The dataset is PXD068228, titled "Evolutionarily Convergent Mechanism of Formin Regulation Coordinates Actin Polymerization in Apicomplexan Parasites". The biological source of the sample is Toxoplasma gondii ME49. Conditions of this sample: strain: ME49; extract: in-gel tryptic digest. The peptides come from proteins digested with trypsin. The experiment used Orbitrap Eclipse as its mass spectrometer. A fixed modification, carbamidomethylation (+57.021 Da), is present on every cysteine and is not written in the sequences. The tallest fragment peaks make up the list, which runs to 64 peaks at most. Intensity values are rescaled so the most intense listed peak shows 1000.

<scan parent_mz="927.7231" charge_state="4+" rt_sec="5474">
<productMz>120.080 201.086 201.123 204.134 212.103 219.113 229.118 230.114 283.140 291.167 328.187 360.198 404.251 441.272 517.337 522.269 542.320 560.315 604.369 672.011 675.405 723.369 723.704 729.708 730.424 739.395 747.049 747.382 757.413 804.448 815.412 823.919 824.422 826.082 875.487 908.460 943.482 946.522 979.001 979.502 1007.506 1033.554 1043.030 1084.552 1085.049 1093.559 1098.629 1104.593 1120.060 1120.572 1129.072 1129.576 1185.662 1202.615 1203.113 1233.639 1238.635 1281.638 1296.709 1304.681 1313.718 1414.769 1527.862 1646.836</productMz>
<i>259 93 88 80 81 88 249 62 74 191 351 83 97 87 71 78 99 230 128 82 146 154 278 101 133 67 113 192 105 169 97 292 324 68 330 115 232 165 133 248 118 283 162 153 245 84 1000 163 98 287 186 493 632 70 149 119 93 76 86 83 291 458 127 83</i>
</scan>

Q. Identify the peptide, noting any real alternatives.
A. KHAGPLQAAQEGTQTQPAAAGATAFAEASAAEASLLSGK
Probability: 99%

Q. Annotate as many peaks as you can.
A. y2+ 204.134; y3+ 291.167; y4+ 404.251; y5+ 517.337; y6+ 604.369; y7+ 675.405; y8+ 804.448; y9+ 875.487; y10+ 946.522; y11+ 1033.554; y12+ 1104.593; y13+ 1233.639; y14+ 1304.681; b16+ 1646.836; b16++ 823.919; b19++ 943.482; b20++ 979.001; b21++ 1007.506; b21+++ 672.011; b22++ 1043.030; b23++ 1093.559; b24++ 1129.072; b25++ 1202.615; b16-NH3++ 815.412; b23-H2O++ 1084.552; b23-NH3++ 1085.049; b24-H2O++ 1120.060; int GAT-H2O 212.103; int GAT 230.114; immonium F 120.080; b16++ isotope 824.422; b20++ isotope 979.502; b24++ isotope 1129.576; b25++ isotope 1203.113

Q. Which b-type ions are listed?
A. b16, b19, b20, b21, b22, b23, b24 and b25.

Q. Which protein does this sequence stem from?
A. Selenide, water dikinase (TGME49_280560, A0A125YUJ3), residues 400 to 438.